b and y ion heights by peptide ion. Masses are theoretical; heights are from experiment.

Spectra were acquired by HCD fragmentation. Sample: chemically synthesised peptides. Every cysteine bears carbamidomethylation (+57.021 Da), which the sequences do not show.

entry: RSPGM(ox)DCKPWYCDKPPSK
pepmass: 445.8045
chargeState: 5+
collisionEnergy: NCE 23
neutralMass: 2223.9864
ms2:
  - [147.113, 4.3, "y1"]
  - [171.100, 1.9, "b3^2+"]
  - [199.611, 6.8, "b4^2+"]
  - [214.629, 5.3, "y4^2+"]
  - [234.145, 0.8, "y2"]
  - [244.140, 25.8, "b2"]
  - [273.129, 18.6, "b5^2+"]
  - [278.676, 1.3, "y5^2+"]
  - [330.642, 2.4, "b6^2+"]
  - [331.198, 3.2, "y3"]
  - [336.190, 0.8, "y6^2+"]
  - [398.215, 87.4, "b4"]
  - [411.183, 1.2, "b10^3+"]
  - [416.205, 9.0, "y7^2+"]
  - [426.538, 3.0, "y10^3+"]
  - [428.250, 12.5, "y4"]
  - [469.236, 1.9, "y11^3+"]
  - [497.737, 9.1, "y8^2+"]
  - [522.579, 30.5, "y12^3+"]
  - [545.250, 3.4, "b5"]
  - [556.345, 2.3, "y5"]
  - [560.922, 100.0, "y13^3+"]
  - [590.776, 2.0, "y9^2+"]
  - [609.934, 39.3, "y14^3+"]
  - [616.271, 2.3, "b10^2+"]
  - [628.941, 12.9, "y15^3+"]
  - [632.273, 1.3, "b15^3+"]
  - [639.303, 14.4, "y10^2+"]
  - [671.372, 3.2, "y6"]
  - [697.803, 1.2, "b11^2+"]
  - [703.350, 4.7, "y11^2+"]
  - [783.366, 1.5, "y12^2+"]
  - [831.403, 4.5, "y7"]
  - [840.879, 1.1, "y13^2+"]
  - [994.466, 0.9, "y8"]

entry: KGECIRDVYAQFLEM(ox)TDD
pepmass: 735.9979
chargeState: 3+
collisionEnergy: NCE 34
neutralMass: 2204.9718
ms2:
  - [134.045, 17.9, "y1"]
  - [186.124, 3.2, "b2"]
  - [249.072, 28.4, "y2"]
  - [315.166, 2.8, "b3"]
  - [350.119, 15.1, "y3"]
  - [430.208, 12.1, "b7^2+"]
  - [479.742, 8.4, "b8^2+"]
  - [497.155, 8.0, "y4"]
  - [561.274, 18.3, "b9^2+"]
  - [588.281, 5.4, "b5"]
  - [596.793, 23.8, "b10^2+"]
  - [660.822, 100.0, "b11^2+"]
  - [734.356, 72.9, "b12^2+"]
  - [790.898, 24.0, "b13^2+"]
  - [855.419, 19.6, "b14^2+"]
  - [859.409, 4.5, "b7"]
  - [958.477, 4.2, "b8"]
  - [1121.541, 4.4, "b9"]
  - [1192.578, 9.8, "b10"]
  - [1320.636, 5.1, "b11"]

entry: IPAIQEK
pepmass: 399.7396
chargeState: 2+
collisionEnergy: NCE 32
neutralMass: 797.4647
ms2:
  - [147.113, 6.5, "y1"]
  - [211.144, 3.1, "b2"]
  - [259.153, 0.6, "y4^2+"]
  - [276.155, 10.4, "y2"]
  - [282.181, 10.5, "b3"]
  - [343.198, 100.0, "y6^2+"]
  - [395.265, 0.2, "b4"]
  - [404.214, 14.1, "y3"]
  - [517.298, 33.9, "y4"]
  - [588.335, 67.0, "y5"]
  - [685.388, 47.7, "y6"]

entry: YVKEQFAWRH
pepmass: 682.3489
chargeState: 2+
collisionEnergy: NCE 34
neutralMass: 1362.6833
ms2:
  - [156.077, 45.1, "y1"]
  - [263.139, 18.5, "b2"]
  - [312.178, 20.7, "y2"]
  - [391.234, 4.1, "b3"]
  - [422.714, 1.2, "y6^2+"]
  - [487.236, 3.2, "y7^2+"]
  - [498.257, 23.6, "y3"]
  - [520.277, 24.8, "b4"]
  - [551.283, 84.3, "y8^2+"]
  - [569.294, 38.2, "y4"]
  - [600.817, 11.7, "y9^2+"]
  - [604.814, 3.2, "b9^2+"]
  - [648.335, 3.6, "b5"]
  - [716.363, 52.6, "y5"]
  - [795.404, 2.0, "b6"]
  - [844.421, 70.8, "y6"]
  - [866.441, 1.5, "b7"]
  - [973.464, 100.0, "y7"]
  - [1052.520, 1.0, "b8"]
  - [1101.559, 67.3, "y8"]
  - [1200.627, 3.4, "y9"]
  - [1208.621, 5.9, "b9"]

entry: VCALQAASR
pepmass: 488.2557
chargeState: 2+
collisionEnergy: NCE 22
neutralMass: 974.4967
ms2:
  - [175.119, 6.5, "y1"]
  - [260.106, 61.8, "b2"]
  - [262.151, 7.6, "y2"]
  - [331.143, 29.5, "b3"]
  - [333.188, 7.9, "y3"]
  - [404.225, 18.9, "y4"]
  - [438.721, 48.4, "y8^2+"]
  - [444.228, 15.4, "b4"]
  - [532.284, 35.4, "y5"]
  - [572.286, 9.2, "b5"]
  - [643.323, 5.1, "b6"]
  - [645.368, 31.0, "y6"]
  - [716.405, 100.0, "y7"]
  - [876.436, 9.9, "y8"]

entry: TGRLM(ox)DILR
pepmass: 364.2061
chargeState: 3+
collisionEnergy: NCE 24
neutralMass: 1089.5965
ms2:
  - [158.092, 1.7, "b3^2+"]
  - [159.076, 1.1, "b2"]
  - [175.119, 9.8, "y1"]
  - [201.147, 1.2, "y3^2+"]
  - [214.634, 0.4, "b4^2+"]
  - [288.152, 2.3, "b5^2+"]
  - [288.203, 36.5, "y2"]
  - [315.178, 3.5, "b3"]
  - [345.666, 5.4, "b6^2+"]
  - [388.720, 1.6, "y6^2+"]
  - [401.287, 20.8, "y3"]
  - [428.262, 5.2, "b4"]
  - [466.771, 9.1, "y7^2+"]
  - [495.282, 100.0, "y8^2+"]
  - [516.314, 22.0, "y4"]
  - [575.297, 2.1, "b5"]
  - [663.349, 1.8, "y5"]
  - [690.324, 7.3, "b6"]
  - [776.433, 0.9, "y6"]

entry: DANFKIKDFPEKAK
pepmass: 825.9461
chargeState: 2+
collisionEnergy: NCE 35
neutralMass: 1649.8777
ms2:
  - [147.113, 42.4, "y1"]
  - [187.071, 39.6, "b2"]
  - [218.150, 46.6, "y2"]
  - [301.114, 100.0, "b3"]
  - [346.245, 36.1, "y3"]
  - [448.183, 34.0, "b4"]
  - [475.287, 7.1, "y4"]
  - [572.340, 51.3, "y5"]
  - [653.327, 9.8, "b11^2+"]
  - [689.362, 39.0, "b6"]
  - [717.375, 10.3, "b12^2+"]
  - [719.409, 44.4, "y6"]
  - [752.893, 10.1, "b13^2+"]
  - [768.433, 7.6, "y13^2+"]
  - [834.436, 21.4, "y7"]
  - [932.484, 12.0, "b8"]
  - [962.531, 36.1, "y8"]
  - [1075.615, 37.5, "y9"]
  - [1079.552, 9.8, "b9"]
  - [1203.710, 19.9, "y10"]

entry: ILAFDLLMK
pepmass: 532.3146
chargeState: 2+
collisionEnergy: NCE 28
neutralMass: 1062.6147
ms2:
  - [147.113, 1.5, "y1"]
  - [227.175, 30.7, "b2"]
  - [278.153, 2.6, "y2"]
  - [298.213, 4.5, "b3"]
  - [391.237, 2.1, "y3"]
  - [419.231, 1.3, "y7^2+"]
  - [475.773, 1.6, "y8^2+"]
  - [504.321, 2.2, "y4"]
  - [560.308, 3.7, "b5"]
  - [619.348, 4.5, "y5"]
  - [673.392, 0.5, "b6"]
  - [766.417, 15.9, "y6"]
  - [837.454, 100.0, "y7"]
  - [950.538, 20.5, "y8"]